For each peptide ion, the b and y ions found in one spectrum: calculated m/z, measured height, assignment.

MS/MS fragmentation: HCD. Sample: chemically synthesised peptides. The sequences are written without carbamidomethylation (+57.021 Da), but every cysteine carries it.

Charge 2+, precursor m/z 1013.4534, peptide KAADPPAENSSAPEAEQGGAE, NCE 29
148.060; 12 (y1)
200.139; 2 (b2)
219.098; 12 (y2)
271.176; 7 (b3)
276.119; 3 (y3)
333.140; 13 (y4)
386.203; 95 (b4)
461.199; 34 (y5)
483.256; 3 (b5)
570.270; 4 (b12++)
580.309; 2 (b6)
590.242; 10 (y6)
618.796; 2 (b13++)
651.346; 11 (b7)
661.279; 10 (y7)
683.318; 15 (b14++)
718.836; 12 (b15++)
780.389; 18 (b8)
783.358; 13 (b16++)
790.321; 2 (y8)
847.387; 10 (b17++)
875.898; 15 (b18++)
887.374; 88 (y9)
894.432; 11 (b9)
904.408; 14 (b19++)
939.927; 10 (b20++)
958.411; 10 (y10)
981.464; 11 (b10)
1045.443; 1 (y11)
1068.496; 16 (b11)
1132.475; 2 (y12)
1139.533; 100 (b12)
1236.585; 1 (b13)
1246.518; 1 (y13)
1365.628; 9 (b14)
1436.665; 5 (b15)
1565.708; 2 (b16)

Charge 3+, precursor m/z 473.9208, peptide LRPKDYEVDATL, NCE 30
132.102; 100 (y1)
233.150; 20 (y2)
270.192; 40 (b2)
305.687; 5 (b5++)
387.219; 6 (b6++)
451.740; 19 (b7++)
495.340; 7 (b4)
501.274; 29 (b8++)
558.788; 64 (b9++)
594.306; 29 (b10++)
610.367; 11 (b5)
644.830; 7 (b11++)
773.430; 5 (b6)
902.473; 13 (b7)
1001.541; 6 (b8)
1116.568; 2 (b9)

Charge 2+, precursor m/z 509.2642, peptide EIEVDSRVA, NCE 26
189.123; 3 (y2)
243.134; 20 (b2)
274.145; 2 (y5++)
323.680; 3 (y6++)
345.224; 5 (y3)
372.177; 9 (b3)
388.201; 2 (y7++)
432.257; 40 (y4)
444.743; 3 (y8++)
547.283; 100 (y5)
646.352; 56 (y6)
775.394; 88 (y7)
829.405; 1 (b7)
888.479; 2 (y8)

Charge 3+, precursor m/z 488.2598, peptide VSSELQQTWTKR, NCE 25
175.119; 2 (y1)
187.108; 13 (b2)
404.262; 2 (y3)
474.257; 5 (y7++)
530.799; 13 (y8++)
590.341; 2 (y4)
595.320; 9 (y9++)
638.836; 77 (y10++)
682.352; 100 (y11++)
691.389; 3 (y5)
819.447; 4 (y6)
947.506; 3 (y7)

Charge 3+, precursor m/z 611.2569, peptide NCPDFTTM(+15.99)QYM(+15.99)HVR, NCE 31
175.119; 31 (y1)
274.187; 10 (y2)
275.081; 60 (b2)
411.246; 18 (y3)
498.723; 9 (y7++)
549.247; 12 (y8++)
558.282; 16 (y4)
599.771; 18 (y9++)
673.305; 27 (y10++)
721.345; 20 (y5)
730.818; 20 (y11++)
779.345; 100 (y12++)
849.404; 22 (y6)
996.439; 9 (y7)
1097.487; 12 (y8)
1198.534; 10 (y9)